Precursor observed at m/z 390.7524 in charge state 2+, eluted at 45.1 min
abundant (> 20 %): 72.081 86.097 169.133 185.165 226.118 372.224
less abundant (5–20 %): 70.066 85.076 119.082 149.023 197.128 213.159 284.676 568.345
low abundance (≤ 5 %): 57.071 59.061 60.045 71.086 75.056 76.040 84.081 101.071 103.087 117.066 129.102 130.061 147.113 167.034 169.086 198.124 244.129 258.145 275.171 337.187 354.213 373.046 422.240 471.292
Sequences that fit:
#1 VLPVPQK (confidence 98%)
Modifications: none | Formula: C37H65N9O9 | Calculated mass: 779.4905 Da | Matched intensity: 85% | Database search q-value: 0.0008 | From protein: Beta-casein (CSN2, P02666) | Taxon: Bos taurus | Neutral mass: 779.490 Da
Fragment matches: 147.11 -> y1; 275.17 -> y2; 372.22 -> y3; 471.29 -> y4; 568.35 -> y5; 284.68 -> y5++; 213.16 -> b2; 129.10 -> y1-H2O; 258.15 -> y2-NH3; 354.21 -> y3-H2O; 185.17 -> a2; 169.13 -> int. PV-CO; 197.13 -> int. PV; 198.12 -> int. PQ-CO; 226.12 -> int. PQ; 422.24 -> int. PVPQ; 70.07 -> imm. P; 72.08 -> imm. V; 84.08 -> imm. K-NH3; 86.10 -> imm. L/I; 101.07 -> imm. Q

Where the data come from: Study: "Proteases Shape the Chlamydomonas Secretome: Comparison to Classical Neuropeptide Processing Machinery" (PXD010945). Sample from Chlamydomonas reinhardtii. Recorded for this sample: material: soluble secretome of mating gametes; extract: SDS-PAGE gel slice, tryptic digest. The digest was prepared with trypsin. Note that the instrument was Orbitrap Fusion.